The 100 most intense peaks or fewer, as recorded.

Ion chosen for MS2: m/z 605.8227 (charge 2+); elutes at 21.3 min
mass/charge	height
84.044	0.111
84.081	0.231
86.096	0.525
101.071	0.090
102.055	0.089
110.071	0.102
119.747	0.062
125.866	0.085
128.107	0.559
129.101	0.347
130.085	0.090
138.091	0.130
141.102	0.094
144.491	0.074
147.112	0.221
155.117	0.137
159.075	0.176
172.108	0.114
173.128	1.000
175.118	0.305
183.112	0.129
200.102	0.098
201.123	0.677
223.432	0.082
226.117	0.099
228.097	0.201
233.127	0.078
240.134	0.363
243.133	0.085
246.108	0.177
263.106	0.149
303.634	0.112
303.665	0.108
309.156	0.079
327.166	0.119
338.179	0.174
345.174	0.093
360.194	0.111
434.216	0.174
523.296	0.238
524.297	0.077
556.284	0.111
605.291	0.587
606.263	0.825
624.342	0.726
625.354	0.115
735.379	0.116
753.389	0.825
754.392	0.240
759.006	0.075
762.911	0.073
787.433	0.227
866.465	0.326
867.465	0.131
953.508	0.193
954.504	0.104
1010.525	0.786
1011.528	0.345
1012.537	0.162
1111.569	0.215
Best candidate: VTGSLETK[+57.0215]YR
Match confidence: strong
Mods: carbamidomethylation on K8; Elemental formula: C52H87N15O18; Error: -3.7 ppm; Explained intensity: 62%; Taxon: Homo sapiens; Measured neutral mass: 1209.631 Da; Residues whose order the peaks leave open: none
Peak assignments: 173.128 -> a2 | 753.389 -> y5 | 1010.525 -> y8 | 624.342 -> y4 | 201.123 -> b2 | 86.096 -> imm. L/I | 240.134 -> b3-H2O | 1011.528 -> y8 M+1 | 866.465 -> y6 | 175.118 -> y1 | 754.392 -> y5 M+1 | 523.296 -> y3 | 1111.569 -> y9 | 228.097 -> int(TGS-H2O) | 953.508 -> y7 | 246.108 -> int(TGS) | 159.075 -> int(TG) | 338.179 -> y2 | 1012.537 -> y8 M+2 | 867.465 -> y6 M+1 | 183.112 -> b2-H2O | 327.166 -> b4-H2O | 735.379 -> y5-H2O | 556.284 -> y9 2+ | 84.044 -> imm. E-H2O | 954.504 -> y7 M+1 | 345.174 -> b4 | 102.055 -> imm. E | 243.133 -> int(LE) | 524.297 -> y3 M+1

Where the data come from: Species listed for the study: Caenorhabditis elegans and Homo sapiens. The proteins were cleaved with trypsin. Recorded with HCD fragmentation (instrument: Q Exactive HF).